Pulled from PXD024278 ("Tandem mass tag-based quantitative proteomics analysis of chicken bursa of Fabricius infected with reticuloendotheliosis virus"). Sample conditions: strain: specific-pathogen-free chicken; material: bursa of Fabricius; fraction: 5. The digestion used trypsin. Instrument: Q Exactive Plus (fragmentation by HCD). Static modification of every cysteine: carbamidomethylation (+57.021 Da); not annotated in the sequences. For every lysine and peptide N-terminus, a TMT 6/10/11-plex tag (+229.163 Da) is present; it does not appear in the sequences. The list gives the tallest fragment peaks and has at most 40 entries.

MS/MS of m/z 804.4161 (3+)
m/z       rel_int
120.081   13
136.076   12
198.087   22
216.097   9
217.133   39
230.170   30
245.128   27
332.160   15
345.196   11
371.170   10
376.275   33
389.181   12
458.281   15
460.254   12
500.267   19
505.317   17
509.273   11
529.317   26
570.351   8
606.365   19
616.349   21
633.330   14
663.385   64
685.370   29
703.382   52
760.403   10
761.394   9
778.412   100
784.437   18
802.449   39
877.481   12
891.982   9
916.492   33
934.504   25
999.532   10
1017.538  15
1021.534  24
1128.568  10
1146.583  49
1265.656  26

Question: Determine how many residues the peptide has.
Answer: Peptide length = 19 residues.

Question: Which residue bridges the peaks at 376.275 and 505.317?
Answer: Delta = 129.042; match: glutamate (E) (residue mass 129.043).

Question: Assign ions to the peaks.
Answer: 376.275 is y1 +K, 505.317 is y2 +E, 606.365 is y3 +T, 663.385 is y4 +G, 778.412 is y5 +N(+0.98), 877.481 is y6 +V, 934.504 is y7 +G, 1021.534 is y8 +S, 1265.656 is y10 +PF, 633.330 is y10²⁺, 345.196 is b1 +D, 458.281 is b2 +L, 529.317 is b3 +A, 616.349 is b4 +S, 703.382 is b5 +S, 802.449 is b6 +V, 916.492 is b7 +N, 1017.538 is b8 +T, 1146.583 is b9 +E, 760.403 is y5-H2O, 685.370 is b5-H2O, 784.437 is b6-H2O, 999.532 is b8-H2O, 1128.568 is b9-H2O, 198.087 is internal NT-H2O, 216.097 is internal NT, 217.133 is internal PF-CO, 245.128 is internal PF, 332.160 is internal PFS, 389.181 is internal PFSG, 120.081 is immonium F, 230.170 is whole tag

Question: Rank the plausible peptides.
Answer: DLASSVNTEPFSGVN(+0.98)GTEK
Confidence: 99%

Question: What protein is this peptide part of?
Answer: SEC23-interacting protein (SEC23IP, A0A8V0XG70), residues 704 to 722.

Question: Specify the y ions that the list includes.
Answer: y1, y2, y3, y4, y5, y6, y7, y8 and y10.